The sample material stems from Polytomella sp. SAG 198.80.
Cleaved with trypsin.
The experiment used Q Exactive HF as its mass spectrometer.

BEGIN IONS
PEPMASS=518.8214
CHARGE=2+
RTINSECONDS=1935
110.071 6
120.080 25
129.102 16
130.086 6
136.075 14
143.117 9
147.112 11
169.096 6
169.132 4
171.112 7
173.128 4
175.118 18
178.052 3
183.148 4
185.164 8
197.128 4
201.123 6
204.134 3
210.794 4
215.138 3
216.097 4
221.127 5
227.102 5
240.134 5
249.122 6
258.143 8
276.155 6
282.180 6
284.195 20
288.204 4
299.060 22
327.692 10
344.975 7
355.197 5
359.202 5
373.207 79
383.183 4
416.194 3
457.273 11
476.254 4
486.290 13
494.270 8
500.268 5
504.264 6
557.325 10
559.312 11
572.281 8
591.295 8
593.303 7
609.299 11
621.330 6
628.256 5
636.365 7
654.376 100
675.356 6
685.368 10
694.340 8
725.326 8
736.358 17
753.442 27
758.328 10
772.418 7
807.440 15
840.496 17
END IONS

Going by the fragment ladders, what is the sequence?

With m/z 518.8214 and charge 2+, the precursor has a neutral mass of 1035.628 Da.

y series (read from the C-terminus; start 19.018, water plus a proton):
y1 147.112: +128.094 = K
y2 276.155: +129.043 = E
y3 373.207: +97.052 = P
y4 486.290: +113.083 = L/I
y5 557.325: +71.035 = A
y6 654.376: +97.051 = P
y7 753.442: +99.066 = V
The gap from the last y ion to the whole peptide (MH+) is 283.19, which corresponds to a stretch that the mass alone does not identify

Start at 1.007 (a proton) and follow the b series from the N-terminus:
b2 171.112: +170.105 = possibly A + V, or G + L/I (order not shown)
b3 284.195: +113.083 = L/I

Sequence with mass gaps: {170.105}LVPALPEK. L stands for leucine or isoleucine, which have the same mass.

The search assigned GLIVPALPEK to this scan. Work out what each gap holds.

170.105 = GL (calculated 170.106)
Peptide mass: 1035.633 Da (calculated).

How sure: confident, 99%
Fragment annotation:
* 654.38 = y6
* 373.21 = y3
* 753.44 = y7
* 284.20 = b3
* 129.10 = y1-H2O
* 486.29 = y4
* 147.11 = y1
* 557.33 = y5
* 327.69 = y6²⁺
* 143.12 = a2
* 258.14 = y2-H2O
* 171.11 = b2
* 636.37 = y6-H2O
* 130.09 = y1-NH3
* 282.18 = int(PAL)
* 169.10 = int(PA)
* 276.16 = y2
* 355.20 = y3-H2O
* 227.10 = int(PE)
* 197.13 = int(VP)
* 169.13 = int(VP-CO)